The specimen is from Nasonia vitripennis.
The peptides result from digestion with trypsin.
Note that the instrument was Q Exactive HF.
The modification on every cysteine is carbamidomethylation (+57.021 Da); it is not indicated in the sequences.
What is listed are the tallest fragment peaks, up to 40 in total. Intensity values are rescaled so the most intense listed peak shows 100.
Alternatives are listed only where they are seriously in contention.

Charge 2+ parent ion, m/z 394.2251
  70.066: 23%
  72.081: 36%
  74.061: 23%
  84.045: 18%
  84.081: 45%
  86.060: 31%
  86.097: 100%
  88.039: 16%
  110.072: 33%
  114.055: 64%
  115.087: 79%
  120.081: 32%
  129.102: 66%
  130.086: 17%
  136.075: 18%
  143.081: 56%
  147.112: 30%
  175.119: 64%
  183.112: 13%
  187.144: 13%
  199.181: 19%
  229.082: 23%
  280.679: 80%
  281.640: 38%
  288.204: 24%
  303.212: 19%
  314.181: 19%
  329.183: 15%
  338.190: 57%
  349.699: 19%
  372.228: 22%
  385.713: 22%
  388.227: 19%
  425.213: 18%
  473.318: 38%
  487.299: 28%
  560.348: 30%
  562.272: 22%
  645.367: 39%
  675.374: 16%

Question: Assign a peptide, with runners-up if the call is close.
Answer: AAGTVNVR - 98%

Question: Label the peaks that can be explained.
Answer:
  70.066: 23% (?)
  72.081: 36% (V immonium)
  74.061: 23% (T immonium)
  84.045: 18% (?)
  84.081: 45% (?)
  86.060: 31% (?)
  86.097: 100% (?)
  88.039: 16% (?)
  110.072: 33% (?)
  114.055: 64% (?)
  115.087: 79% (a2)
  120.081: 32% (?)
  129.102: 66% (?)
  130.086: 17% (?)
  136.075: 18% (?)
  143.081: 56% (b2)
  147.112: 30% (?)
  175.119: 64% (y1)
  183.112: 13% (?)
  187.144: 13% (?)
  199.181: 19% (?)
  229.082: 23% (?)
  280.679: 80% (?)
  281.640: 38% (?)
  288.204: 24% (?)
  303.212: 19% (?)
  314.181: 19% (y6-H2O++)
  329.183: 15% (internal AGTV)
  338.190: 57% (?)
  349.699: 19% (y7-H2O++)
  372.228: 22% (?)
  385.713: 22% (precursor-NH3++)
  388.227: 19% (y3)
  425.213: 18% (?)
  473.318: 38% (?)
  487.299: 28% (y4)
  560.348: 30% (?)
  562.272: 22% (?)
  645.367: 39% (y6)
  675.374: 16% (?)

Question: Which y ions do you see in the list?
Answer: y1, y3, y4 and y6.

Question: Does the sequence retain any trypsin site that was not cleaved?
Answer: Missed sites: 0.

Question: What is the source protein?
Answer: threonine--tRNA ligase (A0A7M7HFP2), residues 679 to 686 (other genes whose proteins hold it: 1).